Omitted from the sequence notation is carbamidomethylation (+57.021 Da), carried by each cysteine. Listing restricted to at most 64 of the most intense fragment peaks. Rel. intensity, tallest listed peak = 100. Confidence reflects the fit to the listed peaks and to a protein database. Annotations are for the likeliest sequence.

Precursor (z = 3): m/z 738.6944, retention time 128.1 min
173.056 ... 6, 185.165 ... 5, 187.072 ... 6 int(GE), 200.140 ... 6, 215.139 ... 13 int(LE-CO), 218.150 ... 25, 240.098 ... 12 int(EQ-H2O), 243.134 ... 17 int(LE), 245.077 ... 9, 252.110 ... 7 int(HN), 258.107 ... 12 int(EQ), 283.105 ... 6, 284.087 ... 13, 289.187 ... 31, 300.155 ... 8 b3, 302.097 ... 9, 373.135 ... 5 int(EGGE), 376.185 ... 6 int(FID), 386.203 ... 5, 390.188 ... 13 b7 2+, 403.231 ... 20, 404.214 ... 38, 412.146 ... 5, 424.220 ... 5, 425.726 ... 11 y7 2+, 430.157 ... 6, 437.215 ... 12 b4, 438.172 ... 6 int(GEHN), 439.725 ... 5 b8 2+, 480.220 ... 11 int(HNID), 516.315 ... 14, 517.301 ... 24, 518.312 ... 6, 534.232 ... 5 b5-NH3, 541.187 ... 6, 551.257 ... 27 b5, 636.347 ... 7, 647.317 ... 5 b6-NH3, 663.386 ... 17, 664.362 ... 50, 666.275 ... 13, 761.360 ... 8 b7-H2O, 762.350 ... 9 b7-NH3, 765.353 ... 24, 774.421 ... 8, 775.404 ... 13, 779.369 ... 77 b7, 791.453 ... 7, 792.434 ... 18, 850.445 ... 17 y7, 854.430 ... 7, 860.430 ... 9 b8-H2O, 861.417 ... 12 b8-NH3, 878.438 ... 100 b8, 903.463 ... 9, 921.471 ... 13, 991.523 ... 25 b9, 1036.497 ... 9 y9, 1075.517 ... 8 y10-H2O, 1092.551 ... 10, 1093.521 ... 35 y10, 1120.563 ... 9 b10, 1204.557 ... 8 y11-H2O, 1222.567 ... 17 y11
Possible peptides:
1. LGEHNIDVLEGGEQFIDAEK via the M+1 peak (more likely than not, 75%)
2. LGEHNIN(deam)VLEGNEQFVNSAK via the M+1 peak (less likely, 15%)
Measured neutral mass: 2213.061 Da (M+1 peak)

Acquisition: Digestion enzyme: trypsin. The measurements used Q Exactive HF as the mass spectrometer and HCD for fragmentation.